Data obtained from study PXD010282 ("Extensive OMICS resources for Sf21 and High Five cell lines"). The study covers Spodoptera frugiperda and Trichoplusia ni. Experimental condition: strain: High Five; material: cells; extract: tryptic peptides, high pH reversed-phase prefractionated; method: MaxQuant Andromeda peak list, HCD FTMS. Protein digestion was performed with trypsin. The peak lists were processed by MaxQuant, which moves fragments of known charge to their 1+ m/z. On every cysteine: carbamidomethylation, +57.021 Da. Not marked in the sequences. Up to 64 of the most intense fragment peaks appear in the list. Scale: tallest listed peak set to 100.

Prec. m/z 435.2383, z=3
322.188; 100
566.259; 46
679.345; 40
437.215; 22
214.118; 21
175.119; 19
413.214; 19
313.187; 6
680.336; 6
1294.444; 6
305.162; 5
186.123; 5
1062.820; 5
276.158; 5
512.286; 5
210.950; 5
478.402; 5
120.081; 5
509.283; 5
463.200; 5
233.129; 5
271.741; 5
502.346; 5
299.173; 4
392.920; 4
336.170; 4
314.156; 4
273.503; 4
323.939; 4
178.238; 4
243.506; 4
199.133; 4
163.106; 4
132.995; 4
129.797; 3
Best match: VNVQALIEDFR 99%
Mods: none | Formula: C58H94N16O18 | Theoretical neutral mass: 1302.6932 Da | Precursor error: -0.1 ppm | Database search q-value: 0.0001
What each peak is:
- 322.188: y2
- 566.259: y4
- 679.345: y5
- 437.215: y3
- 214.118: b2
- 175.119: y1
- 413.214: int NVQA
- 313.187: b3
- 305.162: y2-NH3
- 186.123: a2
- 512.286: b5
- 120.081: Imm-F
- 299.173: int VQA